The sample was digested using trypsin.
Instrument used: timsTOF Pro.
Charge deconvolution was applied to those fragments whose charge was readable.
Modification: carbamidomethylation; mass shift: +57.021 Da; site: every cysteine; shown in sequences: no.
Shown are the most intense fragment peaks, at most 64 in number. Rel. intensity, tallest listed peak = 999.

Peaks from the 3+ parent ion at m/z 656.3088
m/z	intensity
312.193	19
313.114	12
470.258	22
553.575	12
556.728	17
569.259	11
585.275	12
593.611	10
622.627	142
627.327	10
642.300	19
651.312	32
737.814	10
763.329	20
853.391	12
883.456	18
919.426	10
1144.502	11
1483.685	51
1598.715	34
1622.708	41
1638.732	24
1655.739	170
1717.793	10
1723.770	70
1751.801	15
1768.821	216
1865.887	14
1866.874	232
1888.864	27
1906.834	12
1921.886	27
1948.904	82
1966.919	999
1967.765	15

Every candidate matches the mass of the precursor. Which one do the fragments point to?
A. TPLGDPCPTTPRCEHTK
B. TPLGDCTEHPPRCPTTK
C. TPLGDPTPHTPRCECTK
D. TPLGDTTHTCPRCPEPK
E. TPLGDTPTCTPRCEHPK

D, namely TPLGDTTHTCPRCPEPK. Matched b and y ion counts: 6 for A, 6 for B, 6 for C, 9 for D and 7 for E.

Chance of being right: 0.99
Annotated peaks:
1966.919  parent
1768.821  y15
1655.739  y14
622.627  y16^3+
1723.770  b15
1483.685  y12
1598.715  y13
1638.732  y14-NH3
470.258  y4
312.193  b3
883.456  y7
1751.801  y15-NH3
1865.887  y16
853.391  b15-H2O^2+